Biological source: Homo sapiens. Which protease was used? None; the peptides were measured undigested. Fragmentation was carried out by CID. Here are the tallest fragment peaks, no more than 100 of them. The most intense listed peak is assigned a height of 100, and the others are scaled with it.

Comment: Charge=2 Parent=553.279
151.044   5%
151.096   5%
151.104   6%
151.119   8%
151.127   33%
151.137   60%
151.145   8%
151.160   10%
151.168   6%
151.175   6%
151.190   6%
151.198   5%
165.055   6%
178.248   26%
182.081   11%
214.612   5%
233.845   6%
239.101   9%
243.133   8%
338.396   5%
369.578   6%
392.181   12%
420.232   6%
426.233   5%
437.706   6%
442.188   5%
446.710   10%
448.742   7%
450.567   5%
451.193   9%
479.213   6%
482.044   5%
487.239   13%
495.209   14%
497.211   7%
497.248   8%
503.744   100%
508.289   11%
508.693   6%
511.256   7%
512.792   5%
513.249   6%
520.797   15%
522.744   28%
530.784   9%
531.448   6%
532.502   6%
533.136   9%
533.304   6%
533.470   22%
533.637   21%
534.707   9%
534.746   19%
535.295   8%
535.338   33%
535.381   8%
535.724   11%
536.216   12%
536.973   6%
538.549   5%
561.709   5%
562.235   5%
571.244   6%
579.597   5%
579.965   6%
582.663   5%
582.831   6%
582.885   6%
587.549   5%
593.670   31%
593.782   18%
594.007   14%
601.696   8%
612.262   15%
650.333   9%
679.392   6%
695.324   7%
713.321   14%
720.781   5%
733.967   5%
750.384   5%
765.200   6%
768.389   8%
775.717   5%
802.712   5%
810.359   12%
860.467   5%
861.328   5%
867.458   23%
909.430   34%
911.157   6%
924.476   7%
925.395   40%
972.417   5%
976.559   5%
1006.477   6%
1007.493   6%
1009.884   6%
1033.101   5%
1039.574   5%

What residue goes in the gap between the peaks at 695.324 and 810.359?
The gap is 115.035, which matches aspartate (D), residue mass 115.027.

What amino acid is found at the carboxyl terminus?
Tyrosine, written Y.

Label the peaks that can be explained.
mz,ion
182.081,y1 +Y
239.101,y2 +G
695.324,y6
810.359,y7 +D
909.430,y8 +V
1006.477,y9 +P
503.744,y9++
768.389,b7
867.458,b8 +V
924.476,b9 +G
446.710,y8-NH3++
750.384,b7-H2O

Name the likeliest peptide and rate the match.
VPVDKNDVGY
Match confidence: 99%

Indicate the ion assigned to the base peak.
The peak at m/z 503.744 comes from y9++, that is, the last 9 residues (PVDKNDVGY), charge 2+.